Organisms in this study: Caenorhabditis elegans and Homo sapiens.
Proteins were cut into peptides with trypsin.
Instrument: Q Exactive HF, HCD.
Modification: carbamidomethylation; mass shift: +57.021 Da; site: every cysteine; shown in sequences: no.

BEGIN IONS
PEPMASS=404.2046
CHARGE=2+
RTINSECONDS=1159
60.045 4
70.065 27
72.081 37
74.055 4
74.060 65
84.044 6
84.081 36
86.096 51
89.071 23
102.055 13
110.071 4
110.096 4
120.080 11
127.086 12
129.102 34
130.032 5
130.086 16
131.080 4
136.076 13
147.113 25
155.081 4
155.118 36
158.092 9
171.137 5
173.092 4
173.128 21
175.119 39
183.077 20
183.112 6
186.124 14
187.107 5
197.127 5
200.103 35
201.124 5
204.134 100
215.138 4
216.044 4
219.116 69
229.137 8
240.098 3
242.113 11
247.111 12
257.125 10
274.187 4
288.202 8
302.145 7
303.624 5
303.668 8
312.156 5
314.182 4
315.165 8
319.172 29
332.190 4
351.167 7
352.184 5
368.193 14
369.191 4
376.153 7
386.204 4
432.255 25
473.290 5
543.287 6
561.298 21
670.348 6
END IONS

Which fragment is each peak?
175.119  y1+
319.172  y3+
432.255  y4+
561.298  y5+
247.111  b2+
376.153  b3+
158.092  y1-NH3+
302.145  y3-NH3+
543.287  y5-H2O+
183.112  b2-CH4SO+
312.156  b3-CH4SO+
219.116  a2+
60.045  Imm-S
72.081  Imm-V
84.044  Imm-E-H2O
86.096  Imm-L/I
102.055  Imm-E

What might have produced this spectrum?
* M(+15.99)VEIGSR	0.95

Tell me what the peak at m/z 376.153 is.
mz=376.153; ion=b3+; description=the first 3 residues (MVE), charge 1+

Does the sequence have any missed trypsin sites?
Zero missed sites.

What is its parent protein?
Nucleolar transcription factor 1 (UBTF, P17480, Homo sapiens), residues 597 to 603.